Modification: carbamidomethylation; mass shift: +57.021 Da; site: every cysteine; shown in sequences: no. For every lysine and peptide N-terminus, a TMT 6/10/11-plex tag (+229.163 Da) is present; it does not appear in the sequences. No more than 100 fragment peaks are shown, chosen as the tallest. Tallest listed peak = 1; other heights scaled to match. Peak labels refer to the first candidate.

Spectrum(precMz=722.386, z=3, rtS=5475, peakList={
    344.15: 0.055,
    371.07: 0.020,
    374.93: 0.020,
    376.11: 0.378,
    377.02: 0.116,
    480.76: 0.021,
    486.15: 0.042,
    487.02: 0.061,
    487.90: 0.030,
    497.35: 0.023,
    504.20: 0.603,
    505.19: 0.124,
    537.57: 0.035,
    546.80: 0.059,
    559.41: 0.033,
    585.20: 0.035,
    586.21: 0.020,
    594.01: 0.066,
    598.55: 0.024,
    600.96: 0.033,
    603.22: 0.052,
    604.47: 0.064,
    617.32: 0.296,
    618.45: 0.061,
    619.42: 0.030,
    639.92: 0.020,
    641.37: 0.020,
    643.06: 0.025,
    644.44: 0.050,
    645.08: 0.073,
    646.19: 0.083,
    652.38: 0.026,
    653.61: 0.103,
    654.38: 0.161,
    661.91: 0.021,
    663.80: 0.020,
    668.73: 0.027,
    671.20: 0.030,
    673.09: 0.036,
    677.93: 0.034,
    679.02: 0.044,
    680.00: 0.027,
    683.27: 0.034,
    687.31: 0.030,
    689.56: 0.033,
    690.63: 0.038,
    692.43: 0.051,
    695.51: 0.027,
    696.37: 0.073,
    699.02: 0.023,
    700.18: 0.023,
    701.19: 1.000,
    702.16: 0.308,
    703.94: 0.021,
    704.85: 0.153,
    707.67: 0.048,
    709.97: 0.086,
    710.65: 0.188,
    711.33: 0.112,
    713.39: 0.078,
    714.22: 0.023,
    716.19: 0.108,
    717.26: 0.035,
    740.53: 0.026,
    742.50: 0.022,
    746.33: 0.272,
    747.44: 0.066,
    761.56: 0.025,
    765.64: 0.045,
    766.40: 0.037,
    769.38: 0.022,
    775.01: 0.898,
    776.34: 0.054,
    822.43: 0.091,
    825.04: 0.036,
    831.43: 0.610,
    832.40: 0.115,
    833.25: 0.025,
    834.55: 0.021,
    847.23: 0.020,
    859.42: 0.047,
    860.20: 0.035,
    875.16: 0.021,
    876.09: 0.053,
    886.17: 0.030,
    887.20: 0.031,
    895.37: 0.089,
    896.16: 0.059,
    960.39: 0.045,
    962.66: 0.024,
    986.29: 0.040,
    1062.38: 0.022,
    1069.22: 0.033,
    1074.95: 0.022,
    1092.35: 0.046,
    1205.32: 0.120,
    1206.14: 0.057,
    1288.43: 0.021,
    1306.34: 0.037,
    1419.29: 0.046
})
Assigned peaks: 376.11 [y1], 377.02 [y1 iso1], 504.20 [y2], 505.19 [y2 iso1], 617.32 [y3], 618.45 [y3 iso1], 653.61 [b9++], 701.19 [b10-H2O++], 710.65 [b10++], 746.33 [y4], 747.44 [y4 iso1], 775.01 [y11++ or b11++], 822.43 [b12-H2O++], 831.43 [b12++], 859.42 [y5], 960.39 [y6], 1092.35 [b7], 1205.32 [b8], 1206.14 [b8 iso1], 1288.43 [b9-H2O]
Proposed sequence: EEEVCDTLTIELQK, probability 0.99
Modified residues: only the fixed ones
Chemical formula: C87[13C]8H159N19[15N]2O33S
Calculated mass: 2164.1339 Da
Intensity explained: 58%
Cleavages seen: 7 of 13
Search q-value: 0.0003
Precursor neutral mass: 2164.136 Da

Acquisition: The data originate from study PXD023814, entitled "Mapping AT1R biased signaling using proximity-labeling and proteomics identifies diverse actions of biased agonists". Sample origin: Homo sapiens. Recorded for this sample: material: cells (streptavidin-enriched proximity-labeled proteins); genotype: doxycycline-inducible AT1R-APEX overexpression; extract: biotin-streptavidin enrichment; method: TMT multiplexed labeling, Orbitrap. Proteolytic enzyme: trypsin. Fragmented by CID. Fragment m/z values are accurate only to about 0.5.